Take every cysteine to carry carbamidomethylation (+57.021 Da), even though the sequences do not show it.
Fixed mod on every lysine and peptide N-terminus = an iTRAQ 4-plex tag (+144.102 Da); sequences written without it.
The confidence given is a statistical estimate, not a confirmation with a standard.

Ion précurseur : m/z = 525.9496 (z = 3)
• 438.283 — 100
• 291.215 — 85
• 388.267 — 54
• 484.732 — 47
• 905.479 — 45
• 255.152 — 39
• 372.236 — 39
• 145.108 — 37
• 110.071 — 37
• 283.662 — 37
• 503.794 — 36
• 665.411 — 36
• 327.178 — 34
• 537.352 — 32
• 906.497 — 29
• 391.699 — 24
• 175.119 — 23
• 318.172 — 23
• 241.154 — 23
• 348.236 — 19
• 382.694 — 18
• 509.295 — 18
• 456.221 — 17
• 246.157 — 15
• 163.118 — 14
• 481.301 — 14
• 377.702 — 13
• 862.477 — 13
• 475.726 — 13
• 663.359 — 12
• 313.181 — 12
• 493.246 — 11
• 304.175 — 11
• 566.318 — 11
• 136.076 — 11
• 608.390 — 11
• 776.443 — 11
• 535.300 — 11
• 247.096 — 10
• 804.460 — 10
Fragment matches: 110.071 [immonium H] | 145.108 [whole tag] | 255.152 [b4^2+] | 283.662 [b5^2+] | 291.215 [y1] | 318.172 [b6-18^2+] | 327.178 [b6^2+] | 372.236 [b3] | 382.694 [b7-18^2+] | 391.699 [b7^2+] | 438.283 [y2] | 456.221 [b8^2+] | 475.726 [b9-18^2+] | 481.301 [a4] | 484.732 [b9^2+] | 509.295 [b4] | 537.352 [y3] | 566.318 [b5] | 608.390 [y4] | 665.411 [y5] | 776.443 [y6-18] | 905.479 [y7-18]
Peptide call: VGAHGSEEGAVFK
Certainty: 0.99
Mods: only the fixed ones
Chemical formula: C64[13C]6H110N18[15N]2O21
Explained intensity: 69%
Bond coverage: 10 of 12
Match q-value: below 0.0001
Source protein: Cytoskeleton-associated protein 4 (Ckap4, Q8BMK4)
Neutral mass: 1574.827 Da

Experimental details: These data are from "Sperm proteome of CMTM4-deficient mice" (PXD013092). Sample source (organism): Mus musculus. Recorded for this sample: material: sperm; itraq mix: Cmtm4 knockout and wild type. Proteolytic enzyme: trypsin. Acquired on Q Exactive.